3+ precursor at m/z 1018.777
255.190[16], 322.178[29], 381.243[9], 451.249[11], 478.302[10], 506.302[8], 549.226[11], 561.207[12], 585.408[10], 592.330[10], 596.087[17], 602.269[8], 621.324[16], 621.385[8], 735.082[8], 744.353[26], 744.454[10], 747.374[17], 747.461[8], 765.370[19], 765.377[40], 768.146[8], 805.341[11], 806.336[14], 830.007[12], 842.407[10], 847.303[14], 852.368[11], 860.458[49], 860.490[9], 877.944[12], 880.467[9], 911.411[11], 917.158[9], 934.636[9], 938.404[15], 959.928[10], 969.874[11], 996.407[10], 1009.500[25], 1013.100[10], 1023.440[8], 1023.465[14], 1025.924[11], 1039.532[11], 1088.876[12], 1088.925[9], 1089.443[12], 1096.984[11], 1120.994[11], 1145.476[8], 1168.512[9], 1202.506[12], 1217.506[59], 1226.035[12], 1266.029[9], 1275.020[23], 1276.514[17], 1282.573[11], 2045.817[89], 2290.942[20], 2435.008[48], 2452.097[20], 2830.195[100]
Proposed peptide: [Gln->pyro-Glu]-QLPALDGSLMGPES[Phospho]PPAQEEEAPVS[Phospho]PHK
Confidence in the match: 90%
PTMs: cyclisation to pyroglutamate on the N-terminus, phosphorylation on S14 and phosphorylation on S25
Calculated mass: 3053.3131 Da
Share of listed intensity explained: 51%
Backbone bonds with an ion: 9 of 27
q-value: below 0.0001
From protein: Protein KRI1 homolog (KRI1, Q8N9T8)
Taxon: Homo sapiens
Neutral mass: 3053.309 Da
Order not shown by the fragments: Q1-L2, A4-L5, G7-S8, G11-Q18, E19-A22, P23-K28
Interpreted peaks:
m/z 744.353: y6
m/z 1202.506: y10
m/z 2045.817: y18
m/z 1088.925: y19(2+) +M
m/z 1145.476: y20(2+) +L
m/z 1217.506: y22(2+) +GS
m/z 1275.020: y23(2+) +D
m/z 2830.195: y26 +PAL
m/z 322.178: b3 +[Gln->pyro-Glu]-QLP
m/z 506.302: b5 +AL
m/z 621.324: b6 +D
m/z 765.377: b8 +GS
m/z 1009.500: b10 +LM
m/z 1168.512: y22-H3PO4(2+)
m/z 1226.035: y23-H3PO4(2+)
m/z 1282.573: y24-H3PO4(2+)
m/z 747.374: b8-H2O
m/z 860.458: b9-H2O
m/z 478.302: a5
m/z 1013.100: prec-NH3(3+)

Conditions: The sample derives from Homo sapiens. Experimental condition: strain: HEK293T; material: cell lysate; extract: TiO2 phosphopeptide enrichment; genotype: GFP only (control). The digest was prepared with trypsin.